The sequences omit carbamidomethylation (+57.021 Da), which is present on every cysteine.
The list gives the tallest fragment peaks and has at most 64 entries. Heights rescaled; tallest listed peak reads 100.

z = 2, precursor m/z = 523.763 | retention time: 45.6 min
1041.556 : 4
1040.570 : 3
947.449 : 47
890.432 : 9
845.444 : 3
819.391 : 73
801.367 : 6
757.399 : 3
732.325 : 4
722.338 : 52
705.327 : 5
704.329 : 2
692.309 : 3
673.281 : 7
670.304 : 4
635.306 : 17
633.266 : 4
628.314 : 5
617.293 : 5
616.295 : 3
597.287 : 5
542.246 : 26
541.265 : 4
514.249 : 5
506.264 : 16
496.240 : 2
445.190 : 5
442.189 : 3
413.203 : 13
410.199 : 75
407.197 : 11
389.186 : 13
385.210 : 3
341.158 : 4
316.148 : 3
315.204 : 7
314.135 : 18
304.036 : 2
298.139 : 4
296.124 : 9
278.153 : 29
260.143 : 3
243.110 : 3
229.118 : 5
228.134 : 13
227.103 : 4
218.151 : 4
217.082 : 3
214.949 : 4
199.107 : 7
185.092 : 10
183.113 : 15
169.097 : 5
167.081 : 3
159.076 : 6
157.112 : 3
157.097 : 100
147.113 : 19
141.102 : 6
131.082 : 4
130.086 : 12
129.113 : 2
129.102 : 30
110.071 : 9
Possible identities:
1. VGAPSEVEMK (prob. 99%)
Formula: C44H75N11O16S; Intensity explained: 82%; Bonds covered: 9 of 9; Source protein: Chaperonin GroEL (groEL, A0AAI8QI73); Protein positions: 380-389; Protein's organism: Helicobacter cinaedi; Neutral mass: 1045.511 Da; Order taken from the database: none
Matched peaks: 129.102 is a2, 130.086 is y1-NH3, 141.102 is int. AP-CO, 147.113 is y1, 157.097 is b2, 167.081 is int. PS-H2O, 169.097 is int. AP, 185.092 is int. PS, 217.082 is int. SE, 228.134 is b3, 229.118 is int. EV, 260.143 is y2-H2O, 278.153 is y2, 296.124 is int. PSE-H2O, 298.139 is int. SEV-H2O, 314.135 is int. PSE, 316.148 is int. SEV, 389.186 is y3-H2O, 407.197 is y3, 410.199 is y7++, 413.203 is int. PSEV, 445.190 is int. SEVE, 506.264 is y4, 541.265 is b6, 542.246 is int. PSEVE, 617.293 is y5-H2O, 635.306 is y5, 673.281 is int. PSEVEM, 704.329 is y6-H2O, 722.338 is y6, 819.391 is y7, 890.432 is y8, 947.449 is y9

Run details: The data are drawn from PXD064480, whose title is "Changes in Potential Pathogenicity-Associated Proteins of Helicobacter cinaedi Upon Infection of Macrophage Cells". The biological material was derived from Helicobacter cinaedi CCUG 18818 = ATCC BAA-847. Bacterial cells lysed in SDS/urea, reduced with DTT, alkylated with iodoacetamide, trypsin digested, StageTip desalted; nanoLC on 50 cm C18 column, Q Exactive HF-X DDA top-15 HCD; Mascot and X! Tandem search. Recorded for this sample: strain: ATCC BAA-847. Proteolytic enzyme: trypsin.